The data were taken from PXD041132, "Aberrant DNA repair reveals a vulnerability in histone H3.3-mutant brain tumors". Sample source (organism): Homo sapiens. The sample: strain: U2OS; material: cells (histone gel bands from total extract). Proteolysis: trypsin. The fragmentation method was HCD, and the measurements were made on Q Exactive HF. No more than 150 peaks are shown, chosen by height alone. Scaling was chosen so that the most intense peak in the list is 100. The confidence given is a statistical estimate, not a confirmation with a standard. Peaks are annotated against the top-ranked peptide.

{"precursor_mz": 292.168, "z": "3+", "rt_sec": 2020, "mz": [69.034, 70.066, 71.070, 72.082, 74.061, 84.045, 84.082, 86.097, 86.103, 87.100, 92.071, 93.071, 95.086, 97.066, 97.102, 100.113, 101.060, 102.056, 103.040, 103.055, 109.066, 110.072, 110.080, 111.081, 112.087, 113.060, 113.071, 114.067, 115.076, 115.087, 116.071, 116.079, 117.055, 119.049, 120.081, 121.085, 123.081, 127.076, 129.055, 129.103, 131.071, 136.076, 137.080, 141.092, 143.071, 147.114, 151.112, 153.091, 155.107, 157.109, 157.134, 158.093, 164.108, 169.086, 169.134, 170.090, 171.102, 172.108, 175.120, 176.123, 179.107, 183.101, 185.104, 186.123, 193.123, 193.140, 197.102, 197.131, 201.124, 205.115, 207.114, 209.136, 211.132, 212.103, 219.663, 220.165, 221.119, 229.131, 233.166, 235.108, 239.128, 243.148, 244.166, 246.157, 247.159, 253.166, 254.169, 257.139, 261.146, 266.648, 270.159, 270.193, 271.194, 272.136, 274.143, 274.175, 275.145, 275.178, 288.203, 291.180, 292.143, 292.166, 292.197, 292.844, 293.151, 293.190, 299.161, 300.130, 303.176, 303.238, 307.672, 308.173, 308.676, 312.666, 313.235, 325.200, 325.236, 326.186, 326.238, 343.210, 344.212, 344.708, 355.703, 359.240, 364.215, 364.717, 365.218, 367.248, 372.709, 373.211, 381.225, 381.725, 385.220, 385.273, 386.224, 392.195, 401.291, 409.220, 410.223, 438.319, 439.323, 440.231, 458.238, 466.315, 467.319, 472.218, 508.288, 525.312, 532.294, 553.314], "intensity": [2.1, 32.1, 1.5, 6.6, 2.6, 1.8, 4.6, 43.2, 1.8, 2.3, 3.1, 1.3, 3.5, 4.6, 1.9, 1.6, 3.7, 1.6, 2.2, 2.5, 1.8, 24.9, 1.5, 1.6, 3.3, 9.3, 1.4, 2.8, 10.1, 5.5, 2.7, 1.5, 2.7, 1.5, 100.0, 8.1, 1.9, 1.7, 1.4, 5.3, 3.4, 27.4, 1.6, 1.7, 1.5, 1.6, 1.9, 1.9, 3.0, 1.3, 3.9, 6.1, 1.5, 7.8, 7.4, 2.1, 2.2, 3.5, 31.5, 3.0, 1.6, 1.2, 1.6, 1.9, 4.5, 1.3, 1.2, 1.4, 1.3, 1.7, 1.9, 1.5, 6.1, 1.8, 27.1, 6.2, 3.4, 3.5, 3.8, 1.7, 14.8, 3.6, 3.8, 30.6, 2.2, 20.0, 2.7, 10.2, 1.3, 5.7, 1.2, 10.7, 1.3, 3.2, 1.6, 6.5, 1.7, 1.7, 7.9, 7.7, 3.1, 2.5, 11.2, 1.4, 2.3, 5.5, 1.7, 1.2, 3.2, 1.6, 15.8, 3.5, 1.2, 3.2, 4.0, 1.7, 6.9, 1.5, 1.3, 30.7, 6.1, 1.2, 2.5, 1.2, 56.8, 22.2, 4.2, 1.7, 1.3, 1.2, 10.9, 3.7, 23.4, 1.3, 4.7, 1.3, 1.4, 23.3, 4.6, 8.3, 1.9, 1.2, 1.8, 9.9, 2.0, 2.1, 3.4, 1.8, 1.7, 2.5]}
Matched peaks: 70.07 [imm(P)], 71.07 [imm(P) M+1], 86.10 [imm(L/I)], 87.10 [imm(L/I) M+1], 112.09 [imm(R-NH3)], 120.08 [imm(F)], 121.09 [imm(F) M+1], 157.11 [y1-H2O+], 158.09 [y1-NH3+], 172.11 [y3++], 175.12 [y1+], 176.12 [y1+ M+1], 209.14 [b3++], 229.13 [y2-NH3+], 233.17 [a2+], 243.15 [b2-H2O+], 246.16 [y2+], 247.16 [y2+ M+1], 266.65 [b4++], 272.14 [internal RD], 299.16 [y5-NH3++], 307.67 [y5++], 308.17 [y5++ M+1], 308.68 [y5++ M+2], 325.20 [y3-H2O+], 326.19 [y3-NH3+], 343.21 [y3+], 344.21 [y3+ M+1], 355.70 [y6-NH3++], 364.22 [y6++], 364.72 [y6++ M+1], 365.22 [y6++ M+2], 385.22 [internal LRD], 386.22 [internal LRD M+1], 440.23 [y4-H2O+], 458.24 [y4+], 532.29 [b4+]
Sequence: FLRDPAR, 0.99
Backbone bonds with an ion: 6 of 6
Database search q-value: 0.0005
Observed mass: 873.482 Da
Order taken from the database: none
Likely also present: LRPVYAR, charge 3, m/z 292.18; its peaks: 270.19 [b2+], 367.25 [b3+], 409.22 [y3+], 466.32 [b4+], 508.29 [y4+]